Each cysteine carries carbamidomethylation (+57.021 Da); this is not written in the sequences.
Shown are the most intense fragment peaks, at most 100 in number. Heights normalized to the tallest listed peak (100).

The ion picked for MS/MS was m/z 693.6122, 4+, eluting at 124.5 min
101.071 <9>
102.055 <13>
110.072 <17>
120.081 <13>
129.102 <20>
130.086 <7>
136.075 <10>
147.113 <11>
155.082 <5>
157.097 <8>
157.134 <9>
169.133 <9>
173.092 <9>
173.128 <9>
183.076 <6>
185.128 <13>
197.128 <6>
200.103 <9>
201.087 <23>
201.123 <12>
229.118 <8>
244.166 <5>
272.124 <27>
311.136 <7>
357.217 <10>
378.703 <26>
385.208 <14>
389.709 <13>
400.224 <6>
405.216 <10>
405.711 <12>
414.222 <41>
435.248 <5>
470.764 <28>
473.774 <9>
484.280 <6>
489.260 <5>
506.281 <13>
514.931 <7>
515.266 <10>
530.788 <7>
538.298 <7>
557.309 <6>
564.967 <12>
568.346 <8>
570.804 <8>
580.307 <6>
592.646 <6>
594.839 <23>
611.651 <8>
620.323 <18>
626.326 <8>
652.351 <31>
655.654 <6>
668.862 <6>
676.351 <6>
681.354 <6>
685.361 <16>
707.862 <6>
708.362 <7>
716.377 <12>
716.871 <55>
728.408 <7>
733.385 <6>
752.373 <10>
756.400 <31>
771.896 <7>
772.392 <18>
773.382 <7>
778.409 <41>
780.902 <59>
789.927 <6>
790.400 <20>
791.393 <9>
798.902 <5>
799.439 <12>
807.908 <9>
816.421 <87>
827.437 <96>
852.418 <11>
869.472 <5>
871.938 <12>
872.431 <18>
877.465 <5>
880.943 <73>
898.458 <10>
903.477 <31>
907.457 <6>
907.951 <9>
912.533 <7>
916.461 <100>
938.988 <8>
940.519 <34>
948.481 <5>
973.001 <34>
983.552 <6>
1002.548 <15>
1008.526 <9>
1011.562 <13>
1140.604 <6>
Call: SLREAQAALAEAQEDLESERVARTK
Probability: 0.99
PTMs: none | Calculated monoisotopic mass: 2770.4209 Da | Error: -0.5 ppm | Share of listed intensity explained: 71% | Bond coverage: 15 of 24 | From protein: Myosin-14 (MYH14, Q7Z406) | Location: 1129-1153 | Organism: Homo sapiens | Residues the ladder does not order: S1-L2, R3-A5, S18-T24
Peak labels:
imm Q: 101.071
imm E: 102.055
y1-H2O: 129.102
y1-NH3: 130.086
y1: 147.113
internal-AL-CO: 157.134
internal-EA-CO: 173.092
a2: 173.128
internal-EA-H2O: 183.076
internal-AL: 185.128
internal-AQ: 200.103
internal-EA: 201.087
b2: 201.123
internal-DL: 229.118
internal-AEA: 272.124
b7²⁺: 378.703
internal-ALAE: 385.208
b8-H2O²⁺: 405.216
b8-NH3²⁺: 405.711
b8²⁺: 414.222
b9²⁺: 470.764
y8²⁺: 473.774
b10²⁺: 506.281
y9²⁺: 538.298
b5: 557.309
b11²⁺: 570.804
y10²⁺: 594.839
y11²⁺: 652.351
b6: 685.361
y12-H2O²⁺: 707.862
y12-NH3²⁺: 708.362
y12²⁺: 716.871
a7: 728.408
b7: 756.400
y13-H2O²⁺: 771.896
y13-NH3²⁺: 772.392
y13²⁺: 780.902
a8: 799.439
y14-NH3²⁺: 807.908
y14²⁺: 816.421
b8: 827.437
y15-H2O²⁺: 871.938
y15-NH3²⁺: 872.431
y15²⁺: 880.943
y16-H2O²⁺: 907.457
y16-NH3²⁺: 907.951
y16²⁺: 916.461
b9: 940.519
y17²⁺: 973.001
y18²⁺: 1008.526
b10: 1011.562
b11: 1140.604

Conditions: The sample comes from Homo sapiens. Protein cleavage by trypsin. Tandem mass spectra were obtained by HCD.